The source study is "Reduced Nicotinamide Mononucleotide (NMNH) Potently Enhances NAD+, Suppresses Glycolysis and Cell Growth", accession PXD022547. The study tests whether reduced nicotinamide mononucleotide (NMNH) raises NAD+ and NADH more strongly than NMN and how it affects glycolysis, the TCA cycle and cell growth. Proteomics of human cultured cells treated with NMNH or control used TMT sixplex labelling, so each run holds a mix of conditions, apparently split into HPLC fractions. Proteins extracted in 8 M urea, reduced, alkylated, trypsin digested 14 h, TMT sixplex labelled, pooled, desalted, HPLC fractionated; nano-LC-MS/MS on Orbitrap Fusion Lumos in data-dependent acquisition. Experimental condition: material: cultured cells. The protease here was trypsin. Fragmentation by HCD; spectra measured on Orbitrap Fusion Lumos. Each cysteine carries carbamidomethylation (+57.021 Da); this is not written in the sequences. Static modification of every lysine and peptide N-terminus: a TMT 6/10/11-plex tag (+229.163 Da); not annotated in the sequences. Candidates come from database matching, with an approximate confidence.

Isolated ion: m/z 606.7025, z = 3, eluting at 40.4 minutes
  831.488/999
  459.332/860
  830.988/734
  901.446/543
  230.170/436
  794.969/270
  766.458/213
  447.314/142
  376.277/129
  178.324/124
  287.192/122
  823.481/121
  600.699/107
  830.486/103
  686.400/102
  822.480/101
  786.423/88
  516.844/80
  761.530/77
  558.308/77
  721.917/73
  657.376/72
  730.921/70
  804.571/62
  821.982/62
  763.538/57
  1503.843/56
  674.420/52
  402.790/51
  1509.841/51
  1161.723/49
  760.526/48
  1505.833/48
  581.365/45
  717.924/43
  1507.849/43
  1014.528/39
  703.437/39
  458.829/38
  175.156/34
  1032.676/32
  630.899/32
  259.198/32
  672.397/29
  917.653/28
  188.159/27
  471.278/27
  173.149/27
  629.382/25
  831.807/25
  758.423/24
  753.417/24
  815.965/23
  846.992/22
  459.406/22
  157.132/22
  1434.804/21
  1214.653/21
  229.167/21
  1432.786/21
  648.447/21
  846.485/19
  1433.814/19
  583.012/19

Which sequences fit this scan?
GPSSVEDIKAK
Confidence: 99%
Other contenders: none

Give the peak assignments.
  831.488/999 [n/a]
  459.332/860 [y4++]
  830.988/734 [n/a]
  901.446/543 [b7]
  230.170/436 [whole tag]
  794.969/270 [n/a]
  766.458/213 [y10++]
  447.314/142 [y2]
  376.277/129 [y1]
  178.324/124 [n/a]
  287.192/122 [b1]
  823.481/121 [n/a]
  600.699/107 [prec-H2O+++]
  830.486/103 [n/a]
  686.400/102 [b9++]
  822.480/101 [n/a]
  786.423/88 [b6]
  516.844/80 [y5++]
  761.530/77 [n/a]
  558.308/77 [b4]
  721.917/73 [b10++]
  657.376/72 [b5]
  730.921/70 [n/a]
  804.571/62 [y3]
  821.982/62 [n/a]
  763.538/57 [n/a]
  1503.843/56 [n/a]
  674.420/52 [y8++]
  402.790/51 [y3++]
  1509.841/51 [n/a]
  1161.723/49 [y6]
  760.526/48 [n/a]
  1505.833/48 [n/a]
  581.365/45 [y6++]
  717.924/43 [y9++]
  1507.849/43 [n/a]
  1014.528/39 [b8]
  703.437/39 [n/a]
  458.829/38 [n/a]
  175.156/34 [n/a]
  1032.676/32 [y5]
  630.899/32 [y7++]
  259.198/32 [a1]
  672.397/29 [n/a]
  917.653/28 [y4]
  188.159/27 [n/a]
  471.278/27 [b3]
  173.149/27 [n/a]
  629.382/25 [a5]
  831.807/25 [n/a]
  758.423/24 [a6]
  753.417/24 [n/a]
  815.965/23 [n/a]
  846.992/22 [n/a]
  459.406/22 [n/a]
  157.132/22 [n/a]
  1434.804/21 [n/a]
  1214.653/21 [n/a]
  229.167/21 [n/a]
  1432.786/21 [n/a]
  648.447/21 [n/a]
  846.485/19 [n/a]
  1433.814/19 [n/a]
  583.012/19 [n/a]

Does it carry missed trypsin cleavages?
Count: 1. Location: after K9.